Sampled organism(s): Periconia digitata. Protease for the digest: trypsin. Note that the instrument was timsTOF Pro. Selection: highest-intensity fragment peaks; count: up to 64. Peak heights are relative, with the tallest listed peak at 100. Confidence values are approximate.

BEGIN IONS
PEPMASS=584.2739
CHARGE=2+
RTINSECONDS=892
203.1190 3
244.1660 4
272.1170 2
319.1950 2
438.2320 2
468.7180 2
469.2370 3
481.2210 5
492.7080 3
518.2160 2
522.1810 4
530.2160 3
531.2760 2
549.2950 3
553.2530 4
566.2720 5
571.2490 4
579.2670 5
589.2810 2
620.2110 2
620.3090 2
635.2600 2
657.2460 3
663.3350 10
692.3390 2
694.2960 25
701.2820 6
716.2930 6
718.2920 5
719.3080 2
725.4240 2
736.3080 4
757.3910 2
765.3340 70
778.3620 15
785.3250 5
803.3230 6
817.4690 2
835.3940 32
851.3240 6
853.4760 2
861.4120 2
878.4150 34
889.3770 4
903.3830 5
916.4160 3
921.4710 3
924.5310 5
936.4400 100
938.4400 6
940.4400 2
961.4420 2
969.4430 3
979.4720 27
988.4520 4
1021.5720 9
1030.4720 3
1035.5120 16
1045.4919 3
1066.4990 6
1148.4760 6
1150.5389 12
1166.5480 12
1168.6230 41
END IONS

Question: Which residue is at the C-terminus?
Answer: That is lysine (K).

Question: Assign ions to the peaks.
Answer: {"y2 +PK": 244.1660, "y5 +YGD": 579.2670, "y6 +D": 694.2960, "y7 +A": 765.3340, "y8 +L": 878.4150, "y9 +T": 979.4720, "y10 +S": 1066.4990, "b6": 589.2810, "y8-17": 861.4120, "y9-18": 961.4420, "b3-18": 272.1170}

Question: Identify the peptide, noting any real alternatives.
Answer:
1. TSTLADYGDPK (99%)